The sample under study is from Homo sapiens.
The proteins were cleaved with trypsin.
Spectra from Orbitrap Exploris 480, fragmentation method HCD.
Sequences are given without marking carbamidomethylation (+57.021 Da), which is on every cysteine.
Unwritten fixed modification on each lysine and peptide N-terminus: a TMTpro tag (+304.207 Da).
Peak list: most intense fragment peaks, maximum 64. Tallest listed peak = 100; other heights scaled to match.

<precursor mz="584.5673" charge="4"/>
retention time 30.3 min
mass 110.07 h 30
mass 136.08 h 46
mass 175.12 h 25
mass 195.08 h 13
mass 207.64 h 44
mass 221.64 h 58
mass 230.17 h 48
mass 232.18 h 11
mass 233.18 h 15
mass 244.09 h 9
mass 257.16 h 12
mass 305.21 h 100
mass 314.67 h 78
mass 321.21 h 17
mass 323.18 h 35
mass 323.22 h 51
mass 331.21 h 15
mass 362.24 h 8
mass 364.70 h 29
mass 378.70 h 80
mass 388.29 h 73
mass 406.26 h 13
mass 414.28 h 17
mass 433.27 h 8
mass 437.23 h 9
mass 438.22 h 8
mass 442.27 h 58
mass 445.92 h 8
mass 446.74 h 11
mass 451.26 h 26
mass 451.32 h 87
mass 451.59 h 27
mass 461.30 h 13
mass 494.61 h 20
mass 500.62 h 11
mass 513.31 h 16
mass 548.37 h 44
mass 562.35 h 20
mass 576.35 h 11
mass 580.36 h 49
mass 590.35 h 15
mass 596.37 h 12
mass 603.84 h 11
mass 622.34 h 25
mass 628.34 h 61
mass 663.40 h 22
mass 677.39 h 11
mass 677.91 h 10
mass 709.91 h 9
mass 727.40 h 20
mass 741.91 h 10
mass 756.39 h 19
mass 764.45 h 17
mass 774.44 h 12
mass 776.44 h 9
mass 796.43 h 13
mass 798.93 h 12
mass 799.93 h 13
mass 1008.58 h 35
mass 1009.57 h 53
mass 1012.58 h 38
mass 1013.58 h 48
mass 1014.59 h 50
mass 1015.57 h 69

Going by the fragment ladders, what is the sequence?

Precursor record: m/z 584.5673 | charge 4+ | neutral mass 2334.240 Da.

y ladder from the C-terminus, baseline water + proton = 19.018:
y1 451.32: +432.30 = K(+304.21)
y2 580.36: +129.04 = E
y3 727.40: +147.04 = M(+15.99)
Between the last y ion and the whole peptide (MH+): 1607.85 = a stretch that the mass alone does not identify

With a proton (1.007) as the starting point, the b ladder from the N-terminus reads:
b1 442.27: +441.26 = H with the terminal +304.21
b2 513.31: +71.04 = A
b3 628.34: +115.03 = D
b4 756.39: +128.05 = Q

Joining the ladders at b 756.39 and y 727.40: 852.46 = a stretch that the mass alone does not identify

From these steps alone: HADQ[852.46]M[Oxidation]EK.

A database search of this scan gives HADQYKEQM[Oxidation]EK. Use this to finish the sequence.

Gap 852.46 -> YK[TMTpro]EQ (852.467)
The peptide's calculated mass is 2334.246 Da.

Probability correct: 0.99
What each peak is: 110.07 [imm. H]; 136.08 [imm. Y]; 221.64 [b1^2+]; 257.16 [b2^2+]; 305.21 [intact tag]; 314.67 [b3^2+]; 378.70 [b4^2+]; 414.28 [a1]; 442.27 [b1]; 451.26 [b6^3+]; 451.32 [y1]; 451.59 [b6^3+ 13C]; 513.31 [b2]; 562.35 [y2-H2O]; 580.36 [y2]; 628.34 [b3]; 663.40 [y3-CH4SO]; 727.40 [y3]; 756.39 [b4]